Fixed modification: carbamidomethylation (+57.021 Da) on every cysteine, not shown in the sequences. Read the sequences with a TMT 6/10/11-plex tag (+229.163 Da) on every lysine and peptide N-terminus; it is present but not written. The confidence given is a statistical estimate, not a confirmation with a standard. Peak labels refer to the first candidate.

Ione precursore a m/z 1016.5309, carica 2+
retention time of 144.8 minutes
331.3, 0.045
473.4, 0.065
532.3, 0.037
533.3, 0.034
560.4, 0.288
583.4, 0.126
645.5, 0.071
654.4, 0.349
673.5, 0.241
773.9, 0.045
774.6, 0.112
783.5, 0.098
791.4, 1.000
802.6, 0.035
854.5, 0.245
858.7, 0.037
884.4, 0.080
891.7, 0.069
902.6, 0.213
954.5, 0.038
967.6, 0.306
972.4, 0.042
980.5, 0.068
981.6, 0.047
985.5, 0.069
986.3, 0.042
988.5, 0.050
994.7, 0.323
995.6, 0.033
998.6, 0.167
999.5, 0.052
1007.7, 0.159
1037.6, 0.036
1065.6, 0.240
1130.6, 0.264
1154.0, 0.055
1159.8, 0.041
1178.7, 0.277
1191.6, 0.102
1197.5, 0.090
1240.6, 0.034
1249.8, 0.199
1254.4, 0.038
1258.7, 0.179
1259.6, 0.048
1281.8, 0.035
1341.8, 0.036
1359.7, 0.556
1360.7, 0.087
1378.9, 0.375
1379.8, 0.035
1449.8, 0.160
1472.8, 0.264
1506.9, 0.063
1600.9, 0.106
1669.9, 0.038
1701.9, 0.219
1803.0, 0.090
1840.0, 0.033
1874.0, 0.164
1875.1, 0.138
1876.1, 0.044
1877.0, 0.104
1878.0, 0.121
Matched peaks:
m/z 583.4: y5
m/z 654.4: y6 +A
m/z 783.5: y7 +E
m/z 854.5: y8 +A
m/z 967.6: y9 +L
m/z 1130.6: y10 +Y
m/z 1258.7: y11 +Q
m/z 1359.7: y12 +T
m/z 1472.8: y13 +I
m/z 1600.9: y14 +Q
m/z 1701.9: y15 +T
m/z 331.3: b1 +T
m/z 560.4: b3 +TQ
m/z 673.5: b4 +I
m/z 774.6: b5 +T
m/z 902.6: b6 +Q
m/z 1065.6: b7 +Y
m/z 1178.7: b8 +L
m/z 1249.8: b9 +A
m/z 1378.9: b10 +E
m/z 1449.8: b11 +A
m/z 1506.9: b12 +G
m/z 1669.9: b13 +Y
m/z 1240.6: y11-H2O
m/z 1341.8: y12-H2O
m/z 884.4: b6-H2O
m/z 1840.0: b15-H2O
m/z 532.3: a3
m/z 645.5: a4
m/z 1037.6: a7
m/z 1007.7: precursor-H2O(2+)
m/z 1259.6: y11 13C
m/z 1360.7: y12 13C
m/z 1379.8: b10 13C
Proposed sequence: TTQITQYLAEAGYTSR
Posterior probability: 0.99
Also possible: none
PTMs: only the fixed ones
Molecular formula: C86[13C]4H143N22[15N]O30
Calculated mass: 2031.0476 Da
Mass error: -0.2 ppm
Protein: ATP-dependent RNA helicase DHX8 (DHX8, Q14562)
Location: 595-610
Organism: Homo sapiens
Measured neutral mass: 2031.047 Da
Residues the ladder does not order: T14-R16

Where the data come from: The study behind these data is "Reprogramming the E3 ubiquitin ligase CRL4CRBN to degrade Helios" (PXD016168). Source organism: Homo sapiens. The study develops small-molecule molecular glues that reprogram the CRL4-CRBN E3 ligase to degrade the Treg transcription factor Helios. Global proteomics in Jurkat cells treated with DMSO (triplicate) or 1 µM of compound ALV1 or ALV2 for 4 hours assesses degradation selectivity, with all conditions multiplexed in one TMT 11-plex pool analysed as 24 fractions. Sample conditions: run type: fraction series; strain: Jurkat; material: cells; health: T-cell acute lymphoblastic leukemia cell line; time: 4 hours; tmt channels: vehicle (DMSO) x3, ALV1 1 µM, ALV2 1 µM; fraction: 14. Enzyme: trypsin. Spectra were acquired by CID fragmentation; the instrument was Orbitrap Fusion Lumos. Fragment masses are of low resolution, good to about 0.5 m/z.